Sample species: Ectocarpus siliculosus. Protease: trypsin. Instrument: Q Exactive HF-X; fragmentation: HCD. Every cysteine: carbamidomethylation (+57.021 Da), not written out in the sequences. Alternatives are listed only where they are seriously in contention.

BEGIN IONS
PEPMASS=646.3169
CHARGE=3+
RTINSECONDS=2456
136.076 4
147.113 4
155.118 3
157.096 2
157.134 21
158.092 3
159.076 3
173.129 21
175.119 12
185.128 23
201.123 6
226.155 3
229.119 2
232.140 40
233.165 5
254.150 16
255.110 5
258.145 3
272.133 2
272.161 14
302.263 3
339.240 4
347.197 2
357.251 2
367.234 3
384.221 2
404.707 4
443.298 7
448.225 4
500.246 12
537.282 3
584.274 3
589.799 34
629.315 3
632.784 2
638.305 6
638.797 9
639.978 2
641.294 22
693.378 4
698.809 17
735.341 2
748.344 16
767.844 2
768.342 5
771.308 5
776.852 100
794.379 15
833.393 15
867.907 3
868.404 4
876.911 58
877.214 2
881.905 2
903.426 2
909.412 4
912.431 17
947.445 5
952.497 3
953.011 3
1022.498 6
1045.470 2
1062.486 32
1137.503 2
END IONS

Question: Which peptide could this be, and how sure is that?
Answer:
1. LASIGVDNTEEN[Deamidated]RQAYR (98%)

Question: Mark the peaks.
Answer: 136.076 immonium Y | 157.096 int. GV | 157.134 a2 | 158.092 y1-NH3 | 159.076 int. AS | 173.129 int. SI-CO | 175.119 y1 | 185.128 b2 | 201.123 int. SI | 254.150 b3-H2O | 258.145 int. SIG | 272.133 int. N[Deamidated]R | 272.161 b3 | 347.197 y5^2 | 367.234 b4-H2O | 404.707 y6^2 | 537.282 y4 | 584.274 y9^2 | 632.784 y10-NH3^2 | 641.294 y10^2 | 693.378 y5 | 698.809 y11^2 | 748.344 y12^2 | 767.844 y13-H2O^2 | 768.342 y13-NH3^2 | 776.852 y13^2 | 833.393 y14^2 | 867.907 y15-H2O^2 | 868.404 y15-NH3^2 | 876.911 y15^2 | 903.426 y16-H2O^2 | 912.431 y16^2

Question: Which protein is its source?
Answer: Fructose-bisphosphate aldolase (FBA1, D7FNZ9), residues 78 to 94.

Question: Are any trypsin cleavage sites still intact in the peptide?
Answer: Total missed: 1 (after R13).

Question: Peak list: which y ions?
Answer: y1, y4, y5, y6, y9, y10, y11, y12, y13, y14, y15 and y16.

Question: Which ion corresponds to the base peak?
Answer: m/z 776.852 is y13^2: the last 13 residues (GVDNTEENRQAYR), charge 2+.